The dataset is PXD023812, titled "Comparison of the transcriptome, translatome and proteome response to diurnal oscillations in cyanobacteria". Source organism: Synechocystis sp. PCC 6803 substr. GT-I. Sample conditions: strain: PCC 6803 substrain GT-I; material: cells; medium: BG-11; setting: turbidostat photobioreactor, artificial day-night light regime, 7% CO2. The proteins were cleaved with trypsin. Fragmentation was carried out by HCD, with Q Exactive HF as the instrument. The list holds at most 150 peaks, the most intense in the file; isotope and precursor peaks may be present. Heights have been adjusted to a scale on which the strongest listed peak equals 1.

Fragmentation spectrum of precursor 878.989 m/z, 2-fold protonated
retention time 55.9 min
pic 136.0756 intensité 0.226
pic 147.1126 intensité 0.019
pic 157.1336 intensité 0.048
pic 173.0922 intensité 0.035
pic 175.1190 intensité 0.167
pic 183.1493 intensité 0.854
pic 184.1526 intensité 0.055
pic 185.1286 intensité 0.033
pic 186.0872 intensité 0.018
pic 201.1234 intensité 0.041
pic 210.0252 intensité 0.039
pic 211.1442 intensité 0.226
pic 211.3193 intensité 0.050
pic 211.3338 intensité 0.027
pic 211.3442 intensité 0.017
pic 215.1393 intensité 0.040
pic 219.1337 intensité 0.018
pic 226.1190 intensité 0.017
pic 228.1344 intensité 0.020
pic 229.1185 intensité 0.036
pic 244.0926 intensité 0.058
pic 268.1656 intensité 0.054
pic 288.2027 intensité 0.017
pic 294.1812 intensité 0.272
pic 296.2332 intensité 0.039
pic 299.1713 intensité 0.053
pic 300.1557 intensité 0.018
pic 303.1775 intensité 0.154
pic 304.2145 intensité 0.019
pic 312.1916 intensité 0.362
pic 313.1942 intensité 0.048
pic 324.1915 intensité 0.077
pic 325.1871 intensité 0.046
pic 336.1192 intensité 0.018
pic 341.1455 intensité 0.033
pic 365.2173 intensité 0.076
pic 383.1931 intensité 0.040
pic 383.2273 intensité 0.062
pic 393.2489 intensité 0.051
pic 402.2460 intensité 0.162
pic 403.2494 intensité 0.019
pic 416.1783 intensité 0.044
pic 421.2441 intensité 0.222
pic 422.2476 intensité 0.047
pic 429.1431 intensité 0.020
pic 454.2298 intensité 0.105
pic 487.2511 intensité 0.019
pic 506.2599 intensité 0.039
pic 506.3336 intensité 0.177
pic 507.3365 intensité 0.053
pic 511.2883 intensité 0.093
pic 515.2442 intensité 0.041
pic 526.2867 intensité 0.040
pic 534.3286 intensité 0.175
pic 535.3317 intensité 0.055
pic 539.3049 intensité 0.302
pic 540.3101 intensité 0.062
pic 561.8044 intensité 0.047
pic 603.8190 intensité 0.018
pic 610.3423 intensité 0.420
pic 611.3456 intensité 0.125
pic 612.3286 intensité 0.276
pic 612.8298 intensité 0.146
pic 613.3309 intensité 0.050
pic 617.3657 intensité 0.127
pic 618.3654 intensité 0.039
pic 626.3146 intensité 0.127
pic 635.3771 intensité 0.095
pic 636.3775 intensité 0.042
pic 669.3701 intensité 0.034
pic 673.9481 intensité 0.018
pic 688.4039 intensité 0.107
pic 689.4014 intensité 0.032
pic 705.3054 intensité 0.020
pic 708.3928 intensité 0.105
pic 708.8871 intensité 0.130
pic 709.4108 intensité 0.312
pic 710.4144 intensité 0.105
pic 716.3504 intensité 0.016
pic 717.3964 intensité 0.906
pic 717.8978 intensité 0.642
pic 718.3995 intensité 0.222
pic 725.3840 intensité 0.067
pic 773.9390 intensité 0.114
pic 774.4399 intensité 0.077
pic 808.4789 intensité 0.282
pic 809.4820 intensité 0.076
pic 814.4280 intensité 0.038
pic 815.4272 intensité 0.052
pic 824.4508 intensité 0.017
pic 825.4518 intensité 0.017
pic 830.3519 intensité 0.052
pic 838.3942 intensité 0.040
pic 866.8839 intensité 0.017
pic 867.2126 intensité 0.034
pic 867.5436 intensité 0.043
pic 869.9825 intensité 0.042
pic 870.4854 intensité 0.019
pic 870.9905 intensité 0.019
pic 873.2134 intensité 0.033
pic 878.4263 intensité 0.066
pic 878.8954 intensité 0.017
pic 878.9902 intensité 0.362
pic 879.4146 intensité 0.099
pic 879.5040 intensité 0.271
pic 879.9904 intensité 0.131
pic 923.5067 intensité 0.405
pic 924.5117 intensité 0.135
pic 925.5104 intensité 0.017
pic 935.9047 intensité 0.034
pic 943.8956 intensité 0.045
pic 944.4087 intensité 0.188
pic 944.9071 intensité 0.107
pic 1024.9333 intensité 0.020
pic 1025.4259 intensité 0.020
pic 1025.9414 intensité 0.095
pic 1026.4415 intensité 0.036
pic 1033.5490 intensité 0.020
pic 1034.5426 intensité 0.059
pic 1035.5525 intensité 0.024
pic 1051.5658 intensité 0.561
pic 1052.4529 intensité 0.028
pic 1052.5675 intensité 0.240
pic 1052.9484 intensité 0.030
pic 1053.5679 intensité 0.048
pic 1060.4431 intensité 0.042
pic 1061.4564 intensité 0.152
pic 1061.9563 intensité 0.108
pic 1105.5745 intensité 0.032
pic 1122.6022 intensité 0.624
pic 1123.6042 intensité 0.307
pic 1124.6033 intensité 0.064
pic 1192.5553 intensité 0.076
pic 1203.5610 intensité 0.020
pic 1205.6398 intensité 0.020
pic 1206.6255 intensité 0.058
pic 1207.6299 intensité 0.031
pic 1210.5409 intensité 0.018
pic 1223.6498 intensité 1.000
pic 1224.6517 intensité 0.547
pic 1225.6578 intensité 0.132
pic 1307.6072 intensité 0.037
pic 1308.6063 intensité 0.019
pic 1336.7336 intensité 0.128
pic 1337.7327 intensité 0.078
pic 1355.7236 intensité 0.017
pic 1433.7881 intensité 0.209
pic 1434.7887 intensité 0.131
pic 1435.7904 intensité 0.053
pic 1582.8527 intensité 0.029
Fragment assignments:
  175.1190 y1 +R
  303.1775 y2 +Q
  402.2460 y3 +V
  539.3049 y4 +H
  610.3423 y5 +A
  709.4108 y6 +V
  808.4789 y7 +V
  923.5067 y8 +D
  1051.5658 y9 +Q
  526.2867 y9^2
  1122.6022 y10 +A
  561.8044 y10^2
  1223.6498 y11 +T
  612.3286 y11^2
  1336.7336 y12 +I
  1433.7881 y13 +P
  717.3964 y13^2
  773.9390 y14^2 +L
  324.1915 b3 +[-17.0265]-QVL
  421.2441 b4 +P
  534.3286 b5 +I
  635.3771 b6 +T
  1355.7236 b13
  1582.8527 b15 +VQ
  1033.5490 y9-H2O
  1034.5426 y9-NH3
  1105.5745 y10-NH3
  1205.6398 y11-H2O
  1206.6255 y11-NH3
  603.8190 y11-NH3^2
  708.3928 y13-H2O^2
  708.8871 y13-NH3^2
  617.3657 b6-H2O
  688.4039 b7-H2O
  669.3701 b13-H2O^2
  393.2489 a4
  506.3336 a5
  869.9825 precursor-H2O^2
  878.9902 precursor^2
  173.0922 internal-TA
  183.1493 internal-LP-CO
  211.1442 internal-LP
  215.1393 internal-IT
  228.1344 internal-VQ
  244.0926 internal-QD
  294.1812 internal-PIT-H2O
  312.1916 internal-PIT
  383.2273 internal-PITA
  416.1783 internal-TAQD
  511.2883 internal-PITAQ
  626.3146 internal-PITAQD
  184.1526 internal-LP-CO iso1
  313.1942 internal-PIT iso1
  403.2494 y3 iso1
  422.2476 b4 iso1
  507.3365 a5 iso1
  535.3317 b5 iso1
  540.3101 y4 iso1
  611.3456 y5 iso1
  612.8298 y11^2 iso1
  613.3309 y11^2 iso2
  618.3654 b6-H2O iso1
  636.3775 b6 iso1
  689.4014 b7-H2O iso1
  710.4144 y6 iso1
  717.8978 y13^2 iso1
  718.3995 y13^2 iso2
  774.4399 y14^2 iso1
  809.4820 y7 iso1
  870.4854 precursor-H2O^2 iso1
  870.9905 precursor-H2O^2 iso2
  924.5117 y8 iso1
  925.5104 y8 iso2
  1035.5525 y9-NH3 iso1
  1052.5675 y9 iso1
  1053.5679 y9 iso2
  1123.6042 y10 iso1
  1124.6033 y10 iso2
  1207.6299 y11-NH3 iso1
  1224.6517 y11 iso1
  1225.6578 y11 iso2
  1337.7327 y12 iso1
  1434.7887 y13 iso1
  1435.7904 y13 iso2
Interpretation: [-17.0265]-QVLPITAQDVVAHVQR
Assignment confidence: firm, 99%
Close rivals: none found
PTMs: cyclisation to pyroglutamate on the N-terminus; Chemical formula: C78H129N23O23; Theoretical neutral mass: 1755.9632 Da; Share of listed intensity explained: 81%; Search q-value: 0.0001; Protein: 7-beta-(4-carbaxybutanamido)cephalosporanic acid acylase (slr0378, Q55592); Position in protein: 147-162; Order not fixed by the main ion series: Q1-V2